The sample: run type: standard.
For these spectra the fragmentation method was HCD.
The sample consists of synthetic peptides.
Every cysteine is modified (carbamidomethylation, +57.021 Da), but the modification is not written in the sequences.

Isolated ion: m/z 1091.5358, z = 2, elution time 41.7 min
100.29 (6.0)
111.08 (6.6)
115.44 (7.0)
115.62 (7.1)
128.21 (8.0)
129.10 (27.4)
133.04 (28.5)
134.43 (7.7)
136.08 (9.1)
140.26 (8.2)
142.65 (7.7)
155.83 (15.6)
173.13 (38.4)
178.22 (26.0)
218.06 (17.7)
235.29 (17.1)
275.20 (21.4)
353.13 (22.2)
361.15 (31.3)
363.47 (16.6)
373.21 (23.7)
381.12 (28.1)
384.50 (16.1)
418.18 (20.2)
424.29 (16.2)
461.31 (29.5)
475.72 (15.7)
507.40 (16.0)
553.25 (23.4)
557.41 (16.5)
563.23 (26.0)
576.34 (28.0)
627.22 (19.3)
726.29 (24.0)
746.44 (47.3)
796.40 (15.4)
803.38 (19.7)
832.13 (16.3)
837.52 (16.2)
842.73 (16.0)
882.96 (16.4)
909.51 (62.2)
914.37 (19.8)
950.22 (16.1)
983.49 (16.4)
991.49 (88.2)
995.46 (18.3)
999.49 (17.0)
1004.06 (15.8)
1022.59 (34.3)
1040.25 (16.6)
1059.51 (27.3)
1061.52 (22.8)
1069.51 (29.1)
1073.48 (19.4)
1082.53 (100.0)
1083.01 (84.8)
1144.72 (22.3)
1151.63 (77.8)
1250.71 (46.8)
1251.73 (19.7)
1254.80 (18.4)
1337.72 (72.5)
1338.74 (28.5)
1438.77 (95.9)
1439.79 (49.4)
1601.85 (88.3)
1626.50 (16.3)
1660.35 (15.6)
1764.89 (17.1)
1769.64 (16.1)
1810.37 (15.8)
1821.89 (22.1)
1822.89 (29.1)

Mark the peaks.
y2 +KK = 275.20 | y4 +SV = 461.31 | y5 +D = 576.34 | y7 +GL = 746.44 | y8 +Y = 909.51 | y9 +I = 1022.59 | y10 +E = 1151.63 | y11 +V = 1250.71 | y12 +S = 1337.72 | y13 +T = 1438.77 | y14 +Y = 1601.85 | y15 +Y = 1764.89 | y15(2+) = 882.96 | y17(2+) +CG = 991.49 | b3 +TVC = 361.15 | b4 +G = 418.18 | y1-H2O = 129.10 | b5-H2O = 563.23 | b6-H2O = 726.29 | b8-H2O = 914.37 | a2 = 173.13 | precursor-H2O(2+) = 1082.53 | precursor-NH3(2+) = 1083.01 | internal-CG = 218.06 | internal-CGY = 381.12 | imm(C(cam)) = 133.04 | imm(Y) = 136.08

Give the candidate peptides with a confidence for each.
TVCGYYTSVEIYGLDSVKK, 99%